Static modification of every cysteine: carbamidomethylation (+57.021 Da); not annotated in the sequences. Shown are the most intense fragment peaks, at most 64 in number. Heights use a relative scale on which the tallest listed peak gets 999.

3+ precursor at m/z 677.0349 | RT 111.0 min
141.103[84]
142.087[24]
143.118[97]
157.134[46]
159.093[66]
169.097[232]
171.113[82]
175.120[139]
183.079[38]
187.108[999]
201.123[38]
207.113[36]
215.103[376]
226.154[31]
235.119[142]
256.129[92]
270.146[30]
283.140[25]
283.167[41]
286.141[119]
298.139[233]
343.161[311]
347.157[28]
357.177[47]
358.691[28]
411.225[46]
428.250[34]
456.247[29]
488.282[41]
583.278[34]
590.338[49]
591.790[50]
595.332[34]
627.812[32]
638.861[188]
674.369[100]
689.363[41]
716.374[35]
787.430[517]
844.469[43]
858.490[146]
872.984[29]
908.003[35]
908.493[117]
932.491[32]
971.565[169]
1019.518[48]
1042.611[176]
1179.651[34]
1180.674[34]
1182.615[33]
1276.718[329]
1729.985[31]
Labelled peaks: 175.120 y1+; 488.282 y4+; 674.369 y5+; 858.490 y7+; 971.565 y8+; 1042.611 y9+; 1179.651 y10+; 590.338 y10++; 1276.718 y11+; 638.861 y11++; 787.430 y14++; 908.003 y17++; 215.103 b2+; 286.141 b3+; 343.161 b4+; 456.247 b5+; 187.108 a2+; 428.250 a5+; 141.103 int(PA-CO); 143.118 int(VA-CO); 169.097 int(PA); 171.113 int(VA); 235.119 int(PH); 298.139 int(PAE); 411.225 int(LPAE); 159.093 imm W
Possible sequences:
1. DVAGLPAEPHALALWLAER: 0.99
Molecular formula: C93H145N25O26
Precursor mass error: +1.8 ppm
Bond coverage: 12 of 18
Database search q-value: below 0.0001
Protein match: dihydroneopterin aldolase (Pden_0543, A1AZG1)
Location: 224-242
Taxon: Paracoccus denitrificans
Precursor neutral mass: 2028.083 Da

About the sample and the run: Derived from Paracoccus denitrificans PD1222. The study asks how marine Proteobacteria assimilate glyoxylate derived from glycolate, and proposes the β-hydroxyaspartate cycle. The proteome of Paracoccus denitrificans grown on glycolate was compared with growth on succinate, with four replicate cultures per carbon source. Conditions of this sample: strain: PD1222; material: cells; time: mid-exponential phase; extract: SDS lysate, tryptic peptides (SP3). Protease: trypsin. Run on Q Exactive.